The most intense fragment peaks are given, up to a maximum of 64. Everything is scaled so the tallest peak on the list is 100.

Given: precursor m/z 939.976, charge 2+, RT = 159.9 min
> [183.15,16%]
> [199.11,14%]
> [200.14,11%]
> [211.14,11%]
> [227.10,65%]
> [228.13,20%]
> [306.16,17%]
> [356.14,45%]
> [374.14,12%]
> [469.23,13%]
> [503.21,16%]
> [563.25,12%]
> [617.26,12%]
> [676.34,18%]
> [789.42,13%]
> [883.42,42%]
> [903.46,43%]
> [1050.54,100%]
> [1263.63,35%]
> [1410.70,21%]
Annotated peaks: a2 183.15, internal PE-CO 199.11, internal NL-CO 200.14, b2 211.14, internal PE 227.10, internal NL 228.13, y2 306.16, internal PEE 356.14, b4 469.23, internal PEEF 503.21, y4 563.25, internal PEEFN 617.26, y5 676.34, y6 789.42, y14++ 883.42, y7 903.46, y8 1050.54, y10 1263.63, y11 1410.70
First choice: IPEEFNVFNLIQEMR
Estimated confidence: 99%
PTMs: none | Calculated mass: 1877.9346 Da | Bonds covered: 10 of 14 | Species: Homo sapiens

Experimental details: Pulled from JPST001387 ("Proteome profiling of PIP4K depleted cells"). organism=Homo sapiens. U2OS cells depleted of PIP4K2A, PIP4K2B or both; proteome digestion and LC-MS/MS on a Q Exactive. Sample details: strain: U2OS; material: cells. Proteolytic enzyme: trypsin. Spectrometer: Q Exactive.